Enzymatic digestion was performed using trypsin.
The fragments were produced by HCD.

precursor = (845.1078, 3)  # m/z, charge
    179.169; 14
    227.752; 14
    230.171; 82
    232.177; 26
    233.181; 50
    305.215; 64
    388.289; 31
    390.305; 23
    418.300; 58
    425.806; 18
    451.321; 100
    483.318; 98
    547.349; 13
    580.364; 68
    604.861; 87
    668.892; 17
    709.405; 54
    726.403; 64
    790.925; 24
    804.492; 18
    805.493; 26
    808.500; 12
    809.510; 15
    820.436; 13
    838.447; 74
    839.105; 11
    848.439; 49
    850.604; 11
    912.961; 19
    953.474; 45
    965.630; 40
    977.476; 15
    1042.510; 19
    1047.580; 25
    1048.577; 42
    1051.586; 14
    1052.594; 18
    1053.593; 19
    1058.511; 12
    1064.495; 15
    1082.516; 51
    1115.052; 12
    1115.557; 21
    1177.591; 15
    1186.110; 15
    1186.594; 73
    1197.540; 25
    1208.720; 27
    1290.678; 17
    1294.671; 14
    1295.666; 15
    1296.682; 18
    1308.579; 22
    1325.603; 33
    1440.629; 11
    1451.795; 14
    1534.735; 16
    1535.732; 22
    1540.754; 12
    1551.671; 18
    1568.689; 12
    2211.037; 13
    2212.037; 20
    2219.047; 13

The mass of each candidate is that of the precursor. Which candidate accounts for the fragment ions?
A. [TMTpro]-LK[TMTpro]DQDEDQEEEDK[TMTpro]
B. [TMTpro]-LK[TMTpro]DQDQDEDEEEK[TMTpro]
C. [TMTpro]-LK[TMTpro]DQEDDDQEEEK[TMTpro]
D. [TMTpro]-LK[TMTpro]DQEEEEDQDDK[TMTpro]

B. b and y ion matches: 15 for A, 26 for B, 16 for C and 10 for D.

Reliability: 0.99
Peaks accounted for:
intact tag: 305.215
a1: 390.305
b1: 418.300
b2++: 425.806
y1: 451.321
b3++: 483.318
b4++: 547.349
y2: 580.364
b5++: 604.861
b6++: 668.892
y3: 709.405
b7++: 726.403
b8++: 790.925
y4-H2O: 820.436
y4: 838.447
prec-H2O+++: 839.105
b9++: 848.439
b2: 850.604
b10++: 912.961
y5: 953.474
b3: 965.630
b11++: 977.476
y12++: 1058.511
y6-H2O: 1064.495
y6: 1082.516
y7: 1197.540
b5: 1208.720
y8-NH3: 1308.579
y8: 1325.603
y9: 1440.629
b7: 1451.795
y10-NH3: 1551.671
y10: 1568.689